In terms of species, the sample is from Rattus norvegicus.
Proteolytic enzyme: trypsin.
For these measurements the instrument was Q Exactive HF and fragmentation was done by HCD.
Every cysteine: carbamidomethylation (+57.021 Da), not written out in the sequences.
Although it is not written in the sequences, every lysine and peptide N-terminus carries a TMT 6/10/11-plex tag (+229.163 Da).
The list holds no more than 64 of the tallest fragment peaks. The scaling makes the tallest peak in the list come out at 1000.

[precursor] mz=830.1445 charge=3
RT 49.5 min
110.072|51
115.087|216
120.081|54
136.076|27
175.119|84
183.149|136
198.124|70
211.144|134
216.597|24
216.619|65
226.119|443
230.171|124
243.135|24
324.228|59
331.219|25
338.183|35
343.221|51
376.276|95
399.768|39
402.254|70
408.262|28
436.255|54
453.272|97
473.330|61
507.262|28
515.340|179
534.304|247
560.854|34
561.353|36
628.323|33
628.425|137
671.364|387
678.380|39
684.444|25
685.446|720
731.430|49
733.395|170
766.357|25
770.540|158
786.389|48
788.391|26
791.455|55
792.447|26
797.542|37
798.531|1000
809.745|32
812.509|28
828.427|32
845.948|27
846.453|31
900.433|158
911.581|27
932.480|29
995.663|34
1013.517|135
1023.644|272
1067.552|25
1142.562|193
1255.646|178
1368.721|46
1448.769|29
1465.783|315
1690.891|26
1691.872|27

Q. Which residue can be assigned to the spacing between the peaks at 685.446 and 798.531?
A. A difference of 113.085 is observed; it matches leucine or isoleucine (L/I), residue mass 113.084.

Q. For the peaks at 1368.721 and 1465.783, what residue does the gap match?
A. For a gap of 97.062, the match is proline (P), with residue mass 97.053.

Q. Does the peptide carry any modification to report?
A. The answer is no.

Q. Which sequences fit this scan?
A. TAILGLPQPLLEINDHPVYR
Match probability: 99%

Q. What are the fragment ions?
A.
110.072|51 [imm(H)]
115.087|216 [none]
120.081|54 [none]
136.076|27 [imm(Y)]
175.119|84 [y1]
183.149|136 [internal LP-CO]
198.124|70 [internal PQ-CO]
211.144|134 [internal LP]
216.597|24 [none]
216.619|65 [none]
226.119|443 [internal PQ]
230.171|124 [cleaved tag]
243.135|24 [internal LE]
324.228|59 [internal PLL]
331.219|25 [b1]
338.183|35 [y2]
343.221|51 [none]
376.276|95 [none]
399.768|39 [none]
402.254|70 [b2]
408.262|28 [none]
436.255|54 [internal LPQP]
453.272|97 [internal PLLE]
473.330|61 [none]
507.262|28 [y8++]
515.340|179 [b3]
534.304|247 [y4]
560.854|34 [none]
561.353|36 [none]
628.323|33 [y10++]
628.425|137 [b4]
671.364|387 [y5]
678.380|39 [internal PQPLLE]
684.444|25 [none]
685.446|720 [b5]
731.430|49 [none]
733.395|170 [y12++]
766.357|25 [none]
770.540|158 [a6]
786.389|48 [y6]
788.391|26 [none]
791.455|55 [none]
792.447|26 [none]
797.542|37 [none]
798.531|1000 [b6]
809.745|32 [none]
812.509|28 [none]
828.427|32 [none]
845.948|27 [y14++]
846.453|31 [y14++ isotope]
900.433|158 [y7]
911.581|27 [none]
932.480|29 [none]
995.663|34 [none]
1013.517|135 [y8]
1023.644|272 [b8]
1067.552|25 [none]
1142.562|193 [y9]
1255.646|178 [y10]
1368.721|46 [y11]
1448.769|29 [none]
1465.783|315 [y12]
1690.891|26 [y14]
1691.872|27 [none]

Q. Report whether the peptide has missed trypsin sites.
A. None present.

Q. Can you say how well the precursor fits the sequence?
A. Error +2.6 ppm vs. calculated m/z 830.1424.

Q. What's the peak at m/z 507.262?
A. Assignment for m/z 507.262: y8++, i.e. the last 8 residues (INDHPVYR), charge 2+.